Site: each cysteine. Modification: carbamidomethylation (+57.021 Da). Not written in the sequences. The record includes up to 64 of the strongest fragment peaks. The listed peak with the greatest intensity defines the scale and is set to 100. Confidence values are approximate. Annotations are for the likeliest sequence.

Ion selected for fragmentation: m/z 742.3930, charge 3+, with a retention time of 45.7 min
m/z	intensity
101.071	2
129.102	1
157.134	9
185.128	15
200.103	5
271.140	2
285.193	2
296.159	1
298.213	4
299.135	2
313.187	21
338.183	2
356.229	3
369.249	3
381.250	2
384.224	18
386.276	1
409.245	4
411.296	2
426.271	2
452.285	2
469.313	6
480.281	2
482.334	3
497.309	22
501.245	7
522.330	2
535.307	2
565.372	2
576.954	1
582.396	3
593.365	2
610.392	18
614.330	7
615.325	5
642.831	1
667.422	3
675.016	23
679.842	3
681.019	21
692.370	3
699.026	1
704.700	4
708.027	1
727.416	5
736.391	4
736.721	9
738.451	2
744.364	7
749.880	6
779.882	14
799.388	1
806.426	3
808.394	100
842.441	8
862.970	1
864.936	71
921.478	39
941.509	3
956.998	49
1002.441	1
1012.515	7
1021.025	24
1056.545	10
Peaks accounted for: 338.18: y2 +YR, 501.25: y3 +Y, 614.33: y4 +L, 727.42: y5 +I, 842.44: y6 +D, 941.51: y7 +V, 535.31: y8++ +K, 615.33: y9++ +C, 679.84: y10++ +E, 744.36: y11++ +E, 779.88: y12++ +A, 808.39: y13++ +G, 864.94: y14++ +L, 921.48: y15++ +L, 957.00: y16++ +A, 1021.03: y17++ +Q, 681.02: y17+++, 1056.55: y18++ +A, 704.70: y18+++, 185.13: b2 +LA, 313.19: b3 +Q, 384.22: b4 +A, 497.31: b5 +L, 610.39: b6 +L, 738.45: b8 +GA, 642.83: b12++, 692.37: b13++ +V, 749.88: b14++ +D, 806.43: b15++ +I, 862.97: b16++ +L, 799.39: y13-H2O++, 1012.52: y17-NH3++, 296.16: b3-NH3, 480.28: b5-NH3, 593.37: b6-NH3, 157.13: a2, 285.19: a3, 356.23: a4, 469.31: a5, 582.40: a6, 736.39: precursor-H2O+++, 736.72: precursor-NH3+++, 200.10: internal AQ, 271.14: internal AQA, 298.21: internal ALL, 426.27: internal QALL, 101.07: imm(Q)
Assignment: LAQALLGAEECKVDILYYR [0.99]
Modifications: only the fixed ones
Calculated monoisotopic mass: 2224.1562 Da
Precursor mass error: +0.4 ppm
Explained intensity: 91%
Order not shown by the fragments: Y18-R19

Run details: Sample conditions: run type: standard. Fragmentation type: HCD. Material: synthetic peptides.